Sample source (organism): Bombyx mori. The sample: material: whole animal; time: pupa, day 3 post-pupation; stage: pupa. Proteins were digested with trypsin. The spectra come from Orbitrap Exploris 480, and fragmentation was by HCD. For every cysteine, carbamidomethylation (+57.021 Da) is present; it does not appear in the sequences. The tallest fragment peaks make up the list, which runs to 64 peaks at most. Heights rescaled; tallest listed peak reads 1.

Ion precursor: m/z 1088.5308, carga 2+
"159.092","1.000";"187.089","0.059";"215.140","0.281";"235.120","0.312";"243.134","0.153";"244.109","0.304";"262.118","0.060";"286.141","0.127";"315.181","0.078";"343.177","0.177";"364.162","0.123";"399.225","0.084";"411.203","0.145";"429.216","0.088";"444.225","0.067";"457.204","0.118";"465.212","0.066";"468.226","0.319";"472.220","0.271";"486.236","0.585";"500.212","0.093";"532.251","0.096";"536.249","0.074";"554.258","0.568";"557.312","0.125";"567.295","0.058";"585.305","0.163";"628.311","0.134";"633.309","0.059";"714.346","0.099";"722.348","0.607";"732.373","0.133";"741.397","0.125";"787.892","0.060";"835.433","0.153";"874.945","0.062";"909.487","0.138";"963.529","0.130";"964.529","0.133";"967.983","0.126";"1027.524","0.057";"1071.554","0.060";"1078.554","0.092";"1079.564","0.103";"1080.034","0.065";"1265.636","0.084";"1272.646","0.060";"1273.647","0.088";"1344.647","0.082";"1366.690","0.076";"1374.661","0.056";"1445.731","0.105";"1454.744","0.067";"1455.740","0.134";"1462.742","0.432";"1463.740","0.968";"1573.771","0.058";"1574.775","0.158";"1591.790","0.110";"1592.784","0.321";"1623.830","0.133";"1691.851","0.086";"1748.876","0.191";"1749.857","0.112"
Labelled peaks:
mz,ion
457.204,y4
554.258,y5 +P
722.348,y7 +PA
835.433,y8 +L
963.529,y9 +K
1078.554,y10 +D
1462.742,y13 +PTW
1591.790,y14 +E
243.134,b2 +EI
429.216,b3 +W
486.236,b4 +G
585.305,b5 +V
714.346,b6 +E
1454.744,b12
536.249,y5-H2O
1573.771,y14-H2O
411.203,b3-H2O
468.226,b4-H2O
567.295,b5-H2O
215.140,a2
557.312,a5
1080.034,prec-NH3^2
235.120,int. PH
244.109,int. WG
286.141,int. GVE
343.177,int. WGV
364.162,int. PHE
465.212,int. PHET
472.220,int. WGVE
500.212,int. PTWD
532.251,int. PAPHE
628.311,int. PTWDK
741.397,int. PTWDKL
159.092,immonium W
964.529,y9+i
1079.564,y10+i
Interpretation: EIWGVEPTWDKLPAPHETA - 0.90
Molecular formula: C101H146N24O30 | Calculated mass: 2175.0637 Da | Precursor error: -7.6 ppm | Intensity explained: 67% | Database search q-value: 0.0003 | Measured neutral mass: 2175.047 Da | Order not fixed by the main ion series: E1-I2, P7-W9, P13-A14, H16-A19